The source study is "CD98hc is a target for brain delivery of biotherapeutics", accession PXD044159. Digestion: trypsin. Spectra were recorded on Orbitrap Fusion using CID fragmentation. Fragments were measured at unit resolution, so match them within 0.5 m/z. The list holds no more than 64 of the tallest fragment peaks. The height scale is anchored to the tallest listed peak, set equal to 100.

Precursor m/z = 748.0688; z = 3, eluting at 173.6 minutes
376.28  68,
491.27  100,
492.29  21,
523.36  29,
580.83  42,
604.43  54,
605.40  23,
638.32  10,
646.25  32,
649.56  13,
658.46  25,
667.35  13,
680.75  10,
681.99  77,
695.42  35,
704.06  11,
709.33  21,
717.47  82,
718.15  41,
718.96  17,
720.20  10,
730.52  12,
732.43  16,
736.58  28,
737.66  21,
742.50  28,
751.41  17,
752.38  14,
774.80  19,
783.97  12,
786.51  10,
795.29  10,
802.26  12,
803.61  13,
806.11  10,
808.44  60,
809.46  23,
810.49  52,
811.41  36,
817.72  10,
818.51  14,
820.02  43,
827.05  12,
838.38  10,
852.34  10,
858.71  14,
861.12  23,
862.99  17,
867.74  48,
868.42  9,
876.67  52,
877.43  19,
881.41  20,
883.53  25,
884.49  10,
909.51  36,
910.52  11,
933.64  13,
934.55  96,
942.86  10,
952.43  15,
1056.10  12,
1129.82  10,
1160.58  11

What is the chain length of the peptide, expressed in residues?
18 residues.

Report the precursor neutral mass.
The value is 2241.185 Da, the product of (m/z − 1.00728) and 3.

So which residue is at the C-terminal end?
Lysine, K.

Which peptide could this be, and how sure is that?
LLHYAGEVTYSVTGFLDK(+229.16) (99%)

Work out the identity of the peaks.
376.28 -> y1; 491.27 -> y2; 492.29 -> y2 isotope; 604.43 -> y3; 605.40 -> y3 isotope; 658.46 -> b12-H2O++; 667.35 -> b12++; 718.15 -> b13++; 751.41 -> y4; 808.44 -> y5; 809.46 -> y5 isotope; 820.02 -> b15++; 858.71 -> y14++; 876.67 -> b16++; 883.53 -> b8; 884.49 -> b8 isotope; 909.51 -> y6; 910.52 -> y6 isotope

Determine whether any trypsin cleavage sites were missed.
No missed cleavages.